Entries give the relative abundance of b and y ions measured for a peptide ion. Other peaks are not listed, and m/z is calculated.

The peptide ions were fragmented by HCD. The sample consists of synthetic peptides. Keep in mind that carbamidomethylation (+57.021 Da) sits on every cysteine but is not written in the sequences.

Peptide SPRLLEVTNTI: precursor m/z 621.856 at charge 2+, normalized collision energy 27
132.102	12	y1
233.150	49	y2
341.193	4	b3
347.193	9	y3
348.706	5	b6^2+
398.240	7	b7^2+
448.240	7	y4
448.764	8	b8^2+
454.277	4	b4
505.785	15	b9^2+
547.309	22	y5
556.309	51	b10^2+
567.361	21	b5
696.404	62	b6
795.472	100	b7
896.520	79	b8
1010.563	79	b9
1111.611	18	b10

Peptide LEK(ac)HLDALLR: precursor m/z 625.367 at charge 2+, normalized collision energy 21
175.119	9	y1
243.134	2	b2
288.203	5	y2
413.239	24	b3
419.251	5	y7^2+
472.324	18	y4
504.303	100	y8^2+
550.298	17	b4
568.825	20	y9^2+
587.351	21	y5
663.382	16	b5
700.435	27	y6
778.409	15	b6
837.494	41	y7
849.446	3	b7
962.531	7	b8
1007.600	9	y8
1075.615	8	b9

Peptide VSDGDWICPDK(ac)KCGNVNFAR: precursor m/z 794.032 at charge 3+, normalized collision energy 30
175.119	10	y1
187.108	21	b2
507.267	11	y4
606.336	5	y5
618.319	23	y10^2+
660.262	4	b6
675.833	5	y11^2+
724.359	80	y12^2+
777.400	21	y7
804.375	100	y13^2+
860.917	28	y14^2+
937.431	41	y8
953.956	23	y15^2+
1011.470	4	y16^2+
1039.980	19	y17^2+
1065.526	21	y9
1097.494	30	y18^2+
1141.010	22	y19^2+
1235.631	5	y10
1350.658	4	y11
1447.711	23	y12

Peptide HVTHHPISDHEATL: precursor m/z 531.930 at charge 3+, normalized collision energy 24
132.102	20	y1
233.150	67	y2
237.135	30	b2
304.187	7	y3
306.654	98	b5^2+
411.722	20	b7^2+
433.229	4	y4
475.241	37	b4
491.746	100	y9^2+
560.275	26	y10^2+
581.281	35	b10^2+
612.300	70	b5
645.802	57	b11^2+
679.328	50	y12^2+
681.321	93	b12^2+
685.315	7	y6
728.863	22	y13^2+
731.845	17	b13^2+
772.347	13	y7
982.484	57	y9
1119.543	7	y10

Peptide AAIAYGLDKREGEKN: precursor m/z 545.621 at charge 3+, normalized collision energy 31
133.061	9	y1
143.081	13	b2
256.166	22	b3
261.156	3	y2
327.203	9	b4
430.733	12	y7^2+
447.220	1	y4
488.246	2	y8^2+
544.788	4	y9^2+
573.299	30	y10^2+
654.831	64	y11^2+
660.372	2	b7
690.349	100	y12^2+
746.891	38	y13^2+
751.902	5	b14^2+
782.410	7	y14^2+
860.458	4	y7
975.485	2	y8
1145.591	1	y10

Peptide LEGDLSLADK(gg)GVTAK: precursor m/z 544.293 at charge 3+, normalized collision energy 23
147.113	5	y1
218.150	2	y2
243.134	30	b2
300.155	4	b3
319.198	4	y3
359.216	3	y6^2+
416.730	5	y7^2+
452.248	6	y8^2+
475.287	10	y5
552.306	8	y10^2+
608.848	10	y11^2+
666.362	3	y12^2+
694.873	100	y13^2+
728.383	4	b7
759.394	50	y14^2+
832.452	10	y7
903.489	13	y8
1016.573	3	y9
1103.605	4	y10

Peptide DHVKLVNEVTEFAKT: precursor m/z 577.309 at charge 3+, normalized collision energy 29
120.066	9	y1
248.160	38	y2
253.093	59	b2
319.198	14	y3
346.708	5	b6^2+
348.682	5	y6^2+
352.162	25	b3
398.216	3	y7^2+
403.730	8	b7^2+
466.266	32	y4
468.251	54	b8^2+
480.257	7	b4
517.785	33	b9^2+
568.309	17	b10^2+
593.341	14	b5
595.309	26	y5
632.830	36	b11^2+
689.882	11	y12^2+
692.409	22	b6
696.356	100	y6
706.364	11	b12^2+
739.417	16	y13^2+
741.883	8	b13^2+
795.425	28	y7
806.452	8	b7
924.467	12	y8
935.495	22	b8
1034.563	9	b9
1038.510	9	y9
1135.611	3	b10
1137.579	1	y10
1250.663	3	y11
1264.653	7	b11

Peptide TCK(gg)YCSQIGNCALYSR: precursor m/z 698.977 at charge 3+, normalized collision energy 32
175.119	9	y1
262.086	13	b2
262.151	11	y2
334.147	1	b4^2+
385.187	3	y6^2+
414.162	3	b5^2+
425.214	24	y3
457.678	2	b6^2+
504.223	9	b3
521.708	2	b7^2+
538.298	26	y4
578.250	2	b8^2+
609.336	31	y5
667.287	9	b4
769.366	26	y6
827.317	4	b5
883.409	22	y7
914.349	3	b6
940.431	100	y8
1042.408	9	b7
1053.515	32	y9
1155.492	1	b8
1181.573	2	y10
1212.514	1	b9
1268.605	4	y11

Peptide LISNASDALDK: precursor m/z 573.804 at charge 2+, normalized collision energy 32
147.113	7	y1
227.175	24	b2
262.140	15	y2
314.207	3	b3
375.224	13	y3
446.261	20	y4
499.287	1	b5
561.288	11	y5
648.320	22	y6
701.346	1	b7
719.357	17	y7
833.400	14	y8
920.432	100	y9
1033.516	7	y10

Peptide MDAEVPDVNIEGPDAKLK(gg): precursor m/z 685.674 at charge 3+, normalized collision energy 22
247.075	14	b2
261.156	5	y1
318.112	7	b3
374.240	3	y2
393.229	20	y6^2+
421.740	18	y7^2+
447.154	17	b4
502.335	3	y3
542.803	2	y9^2+
546.223	31	b5
573.372	6	y4
599.825	4	y10^2+
649.359	2	y11^2+
688.399	3	y5
706.873	1	y12^2+
755.399	100	y13^2+
758.303	3	b7
785.452	22	y6
804.933	20	y14^2+
842.473	36	y7
857.371	6	b8
869.455	6	y15^2+
904.973	17	y16^2+
962.487	9	y17^2+
971.516	20	y8
1084.498	4	b10
1198.643	2	y10
1213.541	3	b11
1270.562	2	b12
1509.791	1	y13

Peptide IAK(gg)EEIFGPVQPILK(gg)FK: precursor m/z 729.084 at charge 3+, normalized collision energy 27
147.113	3	y1
185.128	5	b2
294.181	5	y2
427.266	5	b3
430.274	18	y6^2+
494.303	1	y7^2+
501.766	2	b8^2+
536.319	9	y3
550.293	4	b9^2+
556.309	3	b4
592.364	11	y9^2+
599.827	3	b10^2+
620.874	6	y10^2+
649.403	13	y4
663.856	3	b11^2+
685.352	7	b5
694.408	4	y11^2+
762.487	5	y5
798.436	12	b6
859.540	100	y6
945.504	14	b7
987.599	11	y7
1001.062	5	y15^2+
1002.525	20	b8
1036.581	3	y16^2+
1086.667	4	y8
1183.720	4	y9
1198.647	9	b10
1240.741	4	y10
1326.705	5	b11
1387.810	2	y11